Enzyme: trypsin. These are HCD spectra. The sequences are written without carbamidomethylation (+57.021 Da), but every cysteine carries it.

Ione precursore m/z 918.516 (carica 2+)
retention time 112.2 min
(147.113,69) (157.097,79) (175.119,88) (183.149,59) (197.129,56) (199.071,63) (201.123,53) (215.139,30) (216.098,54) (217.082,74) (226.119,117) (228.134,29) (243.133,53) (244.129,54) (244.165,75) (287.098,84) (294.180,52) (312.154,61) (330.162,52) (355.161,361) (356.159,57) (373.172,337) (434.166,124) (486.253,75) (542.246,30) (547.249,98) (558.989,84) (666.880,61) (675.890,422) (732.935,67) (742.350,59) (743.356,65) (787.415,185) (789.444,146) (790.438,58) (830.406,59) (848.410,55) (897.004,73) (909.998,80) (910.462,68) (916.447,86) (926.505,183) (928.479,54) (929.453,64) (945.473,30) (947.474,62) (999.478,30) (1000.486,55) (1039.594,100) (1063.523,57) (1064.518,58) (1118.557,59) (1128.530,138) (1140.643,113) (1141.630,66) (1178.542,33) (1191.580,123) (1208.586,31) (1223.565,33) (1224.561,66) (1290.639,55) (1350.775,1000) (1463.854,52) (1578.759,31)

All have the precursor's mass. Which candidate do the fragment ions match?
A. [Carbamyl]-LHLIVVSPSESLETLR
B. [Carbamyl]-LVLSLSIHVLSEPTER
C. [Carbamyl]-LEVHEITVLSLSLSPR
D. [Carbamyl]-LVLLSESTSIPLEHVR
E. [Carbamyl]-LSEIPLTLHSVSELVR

Answer: E

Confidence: 99%
What each peak is:
- b1, 157.097
- y1, 175.119
- internal LT-H2O, 197.129
- internal SE-H2O, 199.071
- internal LT, 215.139
- internal SE, 217.082
- b2-H2O, 226.119
- internal EI, 243.133
- b2, 244.129
- b3-H2O, 355.161
- b3, 373.172
- b4, 486.253
- y12-H2O^2, 666.880
- y12^2, 675.890
- y7, 789.444
- parent-NH3^2, 909.998
- y8, 926.505
- y9, 1039.594
- y10, 1140.643
- y12, 1350.775
- y13, 1463.854